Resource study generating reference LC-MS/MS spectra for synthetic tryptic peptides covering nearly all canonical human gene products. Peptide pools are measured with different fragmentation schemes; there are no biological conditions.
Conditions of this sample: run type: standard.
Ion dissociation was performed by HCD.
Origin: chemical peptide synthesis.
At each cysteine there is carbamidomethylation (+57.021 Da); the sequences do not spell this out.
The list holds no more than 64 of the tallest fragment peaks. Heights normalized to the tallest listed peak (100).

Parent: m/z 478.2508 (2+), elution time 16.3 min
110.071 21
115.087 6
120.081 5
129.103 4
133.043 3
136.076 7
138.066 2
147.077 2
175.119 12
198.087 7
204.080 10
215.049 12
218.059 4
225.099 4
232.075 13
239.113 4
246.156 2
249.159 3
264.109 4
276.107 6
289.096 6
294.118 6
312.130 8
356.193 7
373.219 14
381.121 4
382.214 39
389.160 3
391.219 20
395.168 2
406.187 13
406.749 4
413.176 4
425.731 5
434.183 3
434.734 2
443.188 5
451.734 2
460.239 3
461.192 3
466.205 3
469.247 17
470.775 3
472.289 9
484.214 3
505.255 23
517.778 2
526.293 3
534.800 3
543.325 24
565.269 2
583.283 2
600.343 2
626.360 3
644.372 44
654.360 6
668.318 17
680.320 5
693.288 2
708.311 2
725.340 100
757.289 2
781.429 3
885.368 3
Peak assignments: y1 (175.119), y3 (373.219), y4 (472.289), y5 (543.325), y6 (644.372), y7 (781.429), y7^2 (391.219), y8^2 (434.734), b3 (312.130), b4 (413.176), b5 (484.214), b6 (583.283), y3-NH3 (356.193), y5-NH3 (526.293), y6-H2O (626.360), y7-H2O^2 (382.214), y8-H2O^2 (425.731), b3-H2O (294.118), b4-H2O (395.168), b4-H2O^2 (198.087), b5-H2O (466.205), b6-H2O (565.269), a2 (147.077), precursor-H2O^2 (469.247), internal SH (225.099), internal HT (239.113), imm(H) (110.071)
Candidate: SSHTAVPTR [0.99]
Mods: none
Elemental formula: C39H66N14O14
Calculated mass: 954.4883 Da
Measured neutral mass: 954.487 Da
Order taken from the database: P7-T8